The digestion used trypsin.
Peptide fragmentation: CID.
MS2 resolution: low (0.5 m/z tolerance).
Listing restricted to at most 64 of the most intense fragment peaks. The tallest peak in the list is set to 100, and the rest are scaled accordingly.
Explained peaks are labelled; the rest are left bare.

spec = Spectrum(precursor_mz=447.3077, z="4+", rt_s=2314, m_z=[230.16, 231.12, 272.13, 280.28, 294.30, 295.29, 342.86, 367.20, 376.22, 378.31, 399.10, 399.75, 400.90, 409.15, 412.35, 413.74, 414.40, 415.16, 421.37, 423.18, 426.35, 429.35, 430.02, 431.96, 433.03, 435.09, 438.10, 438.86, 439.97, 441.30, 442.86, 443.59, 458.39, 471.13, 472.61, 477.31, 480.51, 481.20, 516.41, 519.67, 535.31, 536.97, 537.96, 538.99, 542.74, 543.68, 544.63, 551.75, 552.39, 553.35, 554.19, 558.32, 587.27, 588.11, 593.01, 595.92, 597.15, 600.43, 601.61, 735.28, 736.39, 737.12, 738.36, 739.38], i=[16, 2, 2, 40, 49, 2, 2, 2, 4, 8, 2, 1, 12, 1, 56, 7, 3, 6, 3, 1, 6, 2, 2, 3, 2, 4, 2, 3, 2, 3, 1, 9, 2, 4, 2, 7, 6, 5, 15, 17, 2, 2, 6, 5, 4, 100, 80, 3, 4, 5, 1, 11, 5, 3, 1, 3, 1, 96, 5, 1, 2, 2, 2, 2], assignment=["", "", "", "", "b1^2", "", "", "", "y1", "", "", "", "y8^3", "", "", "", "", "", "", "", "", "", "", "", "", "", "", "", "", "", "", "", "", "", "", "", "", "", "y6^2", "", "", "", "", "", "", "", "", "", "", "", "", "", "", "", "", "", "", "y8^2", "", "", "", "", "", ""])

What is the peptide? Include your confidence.
- [+229.1629]-K[+229.1629]PAAAGVK[+229.1629]K[+229.1629]: 0.99

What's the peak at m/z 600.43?
m/z 600.43: y8^2, the last 8 residues (PAAAGVKK), charge 2+.

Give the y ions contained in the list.
y1, y6 and y8.

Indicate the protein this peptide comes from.
Histone H1.5 (H1-5, P43276), residues 158 to 166 (shared; other genes: 1).